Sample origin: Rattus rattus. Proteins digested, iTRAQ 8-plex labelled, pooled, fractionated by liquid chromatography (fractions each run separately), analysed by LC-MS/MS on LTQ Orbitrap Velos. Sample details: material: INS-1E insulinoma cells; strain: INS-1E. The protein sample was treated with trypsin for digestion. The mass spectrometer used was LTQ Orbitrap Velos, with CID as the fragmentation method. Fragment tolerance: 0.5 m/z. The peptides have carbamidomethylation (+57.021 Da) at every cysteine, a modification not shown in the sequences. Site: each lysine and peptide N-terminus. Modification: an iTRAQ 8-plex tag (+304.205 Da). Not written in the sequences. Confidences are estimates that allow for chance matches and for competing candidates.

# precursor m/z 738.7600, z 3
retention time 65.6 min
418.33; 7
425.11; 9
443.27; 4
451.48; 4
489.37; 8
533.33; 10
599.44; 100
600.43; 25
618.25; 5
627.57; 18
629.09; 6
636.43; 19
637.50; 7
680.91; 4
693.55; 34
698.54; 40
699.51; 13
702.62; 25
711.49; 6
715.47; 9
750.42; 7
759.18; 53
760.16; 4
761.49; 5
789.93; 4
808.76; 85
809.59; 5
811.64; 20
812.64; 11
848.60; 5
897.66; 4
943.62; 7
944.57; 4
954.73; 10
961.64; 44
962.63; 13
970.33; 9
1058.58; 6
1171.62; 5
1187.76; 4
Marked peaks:
599.44 y5
698.54 y6 +V
811.64 y7 +L
627.57 y11^2+
789.93 y14^2+ +PDL
418.33 b1 +L
489.37 b2 +A
636.43 b3 +F
848.60 b5 +PD
961.64 b6 +L
1058.58 b7 +P
1187.76 b8 +E
702.62 b10^2+ +SE
759.18 b11^2+ +L
808.76 b12^2+ +V
970.33 b15^2+ +PLI
715.47 b4-H2O
943.62 b6-H2O
629.09 b9-H2O^2+
693.55 b10-H2O^2+
600.43 y5 isotope
637.50 b3 isotope
699.51 y6 isotope
812.64 y7 isotope
944.57 b6-H2O isotope
962.63 b6 isotope
Putative peptide: LAFPDLPESELVPLITR
Estimated confidence: 99%
Alternatives: none in contention
Modifications: only the fixed ones | Formula: C96[13C]7H168N23[15N]O29 | Theoretical neutral mass: 2213.2614 Da | Bond coverage: 11 of 16 | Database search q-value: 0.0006 | Neutral mass: 2213.258 Da | Order taken from the database: P4-D5, S9-E10, P13-I15, T16-R17